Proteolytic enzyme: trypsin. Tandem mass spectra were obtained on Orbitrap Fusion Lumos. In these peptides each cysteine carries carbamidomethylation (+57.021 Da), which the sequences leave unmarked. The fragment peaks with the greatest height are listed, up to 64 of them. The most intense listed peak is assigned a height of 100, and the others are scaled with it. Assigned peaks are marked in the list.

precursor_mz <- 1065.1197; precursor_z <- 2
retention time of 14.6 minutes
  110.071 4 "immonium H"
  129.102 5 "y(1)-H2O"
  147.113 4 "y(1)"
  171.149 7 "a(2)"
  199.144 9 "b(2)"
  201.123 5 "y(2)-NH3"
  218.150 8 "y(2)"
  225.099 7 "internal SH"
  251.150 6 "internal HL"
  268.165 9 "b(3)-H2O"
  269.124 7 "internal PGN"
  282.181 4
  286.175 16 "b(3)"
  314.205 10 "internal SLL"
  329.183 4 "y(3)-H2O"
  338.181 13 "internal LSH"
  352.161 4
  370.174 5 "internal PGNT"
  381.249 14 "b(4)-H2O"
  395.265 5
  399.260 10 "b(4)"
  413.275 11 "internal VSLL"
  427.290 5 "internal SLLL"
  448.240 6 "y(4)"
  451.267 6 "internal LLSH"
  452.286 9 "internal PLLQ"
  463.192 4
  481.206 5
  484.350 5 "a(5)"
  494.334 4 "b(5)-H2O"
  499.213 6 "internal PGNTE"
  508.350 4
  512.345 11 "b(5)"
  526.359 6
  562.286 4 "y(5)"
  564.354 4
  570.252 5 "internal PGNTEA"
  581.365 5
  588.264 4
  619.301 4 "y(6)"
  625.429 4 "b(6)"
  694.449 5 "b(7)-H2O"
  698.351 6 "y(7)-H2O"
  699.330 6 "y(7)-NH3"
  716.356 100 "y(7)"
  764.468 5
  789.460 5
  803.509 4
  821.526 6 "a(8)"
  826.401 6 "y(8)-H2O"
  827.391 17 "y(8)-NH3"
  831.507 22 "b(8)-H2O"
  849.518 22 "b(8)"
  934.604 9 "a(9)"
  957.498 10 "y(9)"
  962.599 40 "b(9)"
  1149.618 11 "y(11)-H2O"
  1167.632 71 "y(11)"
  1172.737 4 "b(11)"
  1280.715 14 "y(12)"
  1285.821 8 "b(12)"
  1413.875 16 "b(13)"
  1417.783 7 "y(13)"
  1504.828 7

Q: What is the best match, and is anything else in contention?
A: {"VVSLLLSHLPLLQPGNTEAK": "confident"}

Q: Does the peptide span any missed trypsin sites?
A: Zero.

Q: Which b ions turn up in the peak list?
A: b2, b3, b4, b5, b6, b8, b9, b11, b12 and b13.

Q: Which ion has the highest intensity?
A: The ion y(7) accounts for m/z 716.356: the last 7 residues (PGNTEAK), charge 1+.

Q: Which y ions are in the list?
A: y1, y2, y4, y5, y6, y7, y9, y11, y12 and y13.